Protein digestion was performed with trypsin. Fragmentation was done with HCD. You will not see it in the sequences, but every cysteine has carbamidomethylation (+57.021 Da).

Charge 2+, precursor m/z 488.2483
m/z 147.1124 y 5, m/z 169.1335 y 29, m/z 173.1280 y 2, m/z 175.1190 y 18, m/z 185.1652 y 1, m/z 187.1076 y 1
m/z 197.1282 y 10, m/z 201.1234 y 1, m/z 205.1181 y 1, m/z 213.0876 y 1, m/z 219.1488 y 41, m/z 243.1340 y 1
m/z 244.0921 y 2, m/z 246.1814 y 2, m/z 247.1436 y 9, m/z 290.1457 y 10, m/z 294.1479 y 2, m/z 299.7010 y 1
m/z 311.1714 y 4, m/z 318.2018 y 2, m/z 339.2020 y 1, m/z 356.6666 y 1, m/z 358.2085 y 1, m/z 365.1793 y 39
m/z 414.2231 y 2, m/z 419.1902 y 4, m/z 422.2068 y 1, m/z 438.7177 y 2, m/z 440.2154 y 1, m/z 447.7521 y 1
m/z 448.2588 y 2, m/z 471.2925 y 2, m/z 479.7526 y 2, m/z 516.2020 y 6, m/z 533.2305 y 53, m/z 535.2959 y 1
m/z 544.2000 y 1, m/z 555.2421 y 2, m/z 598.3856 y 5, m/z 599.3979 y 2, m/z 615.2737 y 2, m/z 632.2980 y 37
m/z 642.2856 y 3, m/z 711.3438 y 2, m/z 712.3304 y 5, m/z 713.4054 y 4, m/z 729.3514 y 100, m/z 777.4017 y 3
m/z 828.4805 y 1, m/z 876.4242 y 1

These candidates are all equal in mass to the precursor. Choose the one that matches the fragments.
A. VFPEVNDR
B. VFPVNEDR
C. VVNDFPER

B, sequence VFPVNEDR. The matched b and y ions number 8 for A, 10 for B and 3 for C.

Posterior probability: 99%
Ion assignments: 175.1190 = y1 +R, 290.1457 = y2 +D, 419.1902 = y3 +E, 533.2305 = y4 +N, 632.2980 = y5 +V, 729.3514 = y6 +P, 365.1793 = y6^2+, 876.4242 = y7 +F, 438.7177 = y7^2+, 247.1436 = b2 +VF, 516.2020 = y4-NH3, 615.2737 = y5-NH3, 711.3438 = y6-H2O, 712.3304 = y6-NH3, 356.6666 = y6-NH3^2+, 219.1488 = a2, 169.1335 = internal PV-CO, 197.1282 = internal PV, 244.0921 = internal NE, 311.1714 = internal PVN, 440.2154 = internal PVNE, 555.2421 = internal PVNED